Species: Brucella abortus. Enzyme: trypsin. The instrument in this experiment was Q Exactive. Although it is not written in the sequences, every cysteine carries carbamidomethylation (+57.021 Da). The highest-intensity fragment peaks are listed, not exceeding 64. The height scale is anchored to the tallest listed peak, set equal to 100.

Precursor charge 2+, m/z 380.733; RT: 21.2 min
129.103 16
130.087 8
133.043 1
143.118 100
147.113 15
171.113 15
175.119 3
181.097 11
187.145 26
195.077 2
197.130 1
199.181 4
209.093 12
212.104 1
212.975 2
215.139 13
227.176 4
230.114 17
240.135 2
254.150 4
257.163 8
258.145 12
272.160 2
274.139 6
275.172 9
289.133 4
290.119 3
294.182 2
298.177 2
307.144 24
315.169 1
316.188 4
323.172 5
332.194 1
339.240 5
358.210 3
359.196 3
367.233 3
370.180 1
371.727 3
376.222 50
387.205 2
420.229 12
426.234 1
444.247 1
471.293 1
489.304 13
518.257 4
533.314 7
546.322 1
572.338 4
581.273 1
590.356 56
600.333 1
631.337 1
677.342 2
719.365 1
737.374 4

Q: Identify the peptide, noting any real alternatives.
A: GITITQK
Confidence in the match: secure

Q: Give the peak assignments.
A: 129.103 (y1-H2O); 130.087 (y1-NH3); 143.118 (a2); 147.113 (y1); 171.113 (b2); 187.145 (int(IT-CO)); 197.130 (int(IT-H2O)); 212.104 (int(TQ-H2O)); 215.139 (int(IT)); 230.114 (int(TQ)); 254.150 (b3-H2O); 257.163 (y2-H2O); 258.145 (y2-NH3); 272.160 (b3); 275.172 (y2); 298.177 (int(TIT-H2O)); 316.188 (int(TIT)); 358.210 (y3-H2O); 359.196 (y3-NH3); 367.233 (b4-H2O); 371.727 (precursor-H2O^2); 376.222 (y3); 444.247 (int(TITQ)); 471.293 (y4-H2O); 489.304 (y4); 572.338 (y5-H2O); 590.356 (y5)